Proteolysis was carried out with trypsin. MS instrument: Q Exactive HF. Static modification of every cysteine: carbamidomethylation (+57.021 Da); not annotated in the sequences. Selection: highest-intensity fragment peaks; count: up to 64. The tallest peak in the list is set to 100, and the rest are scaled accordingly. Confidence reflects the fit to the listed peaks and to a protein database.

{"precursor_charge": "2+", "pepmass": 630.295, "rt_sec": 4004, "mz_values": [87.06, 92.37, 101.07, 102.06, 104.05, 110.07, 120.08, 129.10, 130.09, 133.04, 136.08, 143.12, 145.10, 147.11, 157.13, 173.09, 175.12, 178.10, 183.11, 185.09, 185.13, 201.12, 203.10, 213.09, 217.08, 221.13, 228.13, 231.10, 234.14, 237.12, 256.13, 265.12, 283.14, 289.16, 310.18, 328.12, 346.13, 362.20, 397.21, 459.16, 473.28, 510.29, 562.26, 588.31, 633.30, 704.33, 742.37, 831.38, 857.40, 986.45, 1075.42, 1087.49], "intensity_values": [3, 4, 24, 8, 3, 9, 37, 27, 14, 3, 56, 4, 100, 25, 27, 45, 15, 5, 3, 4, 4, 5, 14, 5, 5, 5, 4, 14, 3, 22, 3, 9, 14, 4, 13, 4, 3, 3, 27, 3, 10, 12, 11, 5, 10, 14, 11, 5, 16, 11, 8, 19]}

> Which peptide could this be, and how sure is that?
TATEDTMLSYK (prob. 0.99)

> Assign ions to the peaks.
102.06: imm. E; 104.05: imm. M; 129.10: y1-H2O; 130.09: y1-NH3; 136.08: imm. Y; 145.10: a2; 147.11: y1; 173.09: b2; 183.11: int. LS-H2O; 201.12: int. LS; 203.10: int. TE-CO; 213.09: int. TE-H2O; 217.08: int. DT; 231.10: int. TE; 256.13: b3-H2O; 310.18: y2; 346.13: int. TED; 397.21: y3; 510.29: y4; 742.37: y6; 857.40: y7; 986.45: y8; 1087.49: y9

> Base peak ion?
You are looking at a2 at m/z 145.10, which corresponds to the first 2 residues (TA), charge 1+, minus CO.

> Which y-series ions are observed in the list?
y1, y2, y3, y4, y6, y7, y8 and y9.

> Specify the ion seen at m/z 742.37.
m/z 742.37 is assigned as y6, that is, the last 6 residues (TMLSYK), charge 1+.